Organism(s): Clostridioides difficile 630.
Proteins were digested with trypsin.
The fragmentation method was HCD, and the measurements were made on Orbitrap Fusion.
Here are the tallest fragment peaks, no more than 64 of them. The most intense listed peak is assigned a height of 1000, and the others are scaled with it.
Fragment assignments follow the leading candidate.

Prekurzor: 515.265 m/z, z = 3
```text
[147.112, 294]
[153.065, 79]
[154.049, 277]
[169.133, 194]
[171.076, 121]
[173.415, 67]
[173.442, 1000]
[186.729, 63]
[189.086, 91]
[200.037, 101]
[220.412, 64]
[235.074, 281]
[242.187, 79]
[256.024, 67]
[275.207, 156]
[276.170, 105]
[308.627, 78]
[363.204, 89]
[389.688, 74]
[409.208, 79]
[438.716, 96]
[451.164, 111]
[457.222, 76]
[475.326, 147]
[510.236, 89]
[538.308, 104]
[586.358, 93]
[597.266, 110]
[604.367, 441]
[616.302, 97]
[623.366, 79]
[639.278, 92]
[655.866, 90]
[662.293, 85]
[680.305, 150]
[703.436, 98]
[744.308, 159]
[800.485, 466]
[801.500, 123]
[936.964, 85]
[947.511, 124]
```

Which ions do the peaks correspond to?
y7 800.485 | y5 604.367 | y1 147.112 | b2 235.074 | b6 744.308 | y2 275.207 | b6-CH4SO 680.305 | y4 475.326 | y8 947.511 | b2-CH4SO 171.076 | b4-H2O 451.164 | b5 597.266 | FK internal 276.170 | y9++ 538.308 | y6 703.436 | y5-H2O 586.358 | M[+15.9949]SFK internal 510.236 | SFK internal 363.204 | LK internal 242.187

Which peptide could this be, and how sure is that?
SM[+15.9949]SFKM[+15.9949]PVESLKK 99%

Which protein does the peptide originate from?
Anaerobic nitric oxide reductase flavorubredoxin (FlRd) (FlavoRb) (norV, Q18B19), residues 361 to 373.

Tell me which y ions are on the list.
y1, y2, y4, y5, y6, y7, y8 and y9.

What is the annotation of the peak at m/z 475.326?
m/z 475.326 is identified as y4, representing the last 4 residues (SLKK), charge 1+.

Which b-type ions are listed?
b2, b5 and b6.